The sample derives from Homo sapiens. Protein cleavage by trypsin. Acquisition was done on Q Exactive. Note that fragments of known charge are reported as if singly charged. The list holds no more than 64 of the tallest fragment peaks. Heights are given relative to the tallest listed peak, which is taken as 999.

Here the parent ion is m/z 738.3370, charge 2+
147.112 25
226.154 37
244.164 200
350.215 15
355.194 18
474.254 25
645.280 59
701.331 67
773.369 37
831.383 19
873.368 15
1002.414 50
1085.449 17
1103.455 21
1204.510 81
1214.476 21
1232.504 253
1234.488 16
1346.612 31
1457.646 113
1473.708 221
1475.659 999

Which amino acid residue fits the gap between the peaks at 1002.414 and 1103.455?
gap=101.041; residue=threonine (T); residue mass=101.048

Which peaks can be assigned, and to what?
y1+ (147.112), y2-H2O+ (226.154), y2+ (244.164), y3-H2O+ (355.194), y4+ (474.254), b5+ (645.280), y7+ (831.383), b7+ (873.368), b8+ (1002.414), b9-H2O+ (1085.449), b9+ (1103.455), a10+ (1204.510), b10+ (1232.504), y11+ (1346.612), prec+ (1475.659)

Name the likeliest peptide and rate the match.
ERTEEPMETEPK
Estimated probability: 0.99

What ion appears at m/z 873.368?
m/z 873.368: b7+, the first 7 residues (ERTEEPM), charge 1+.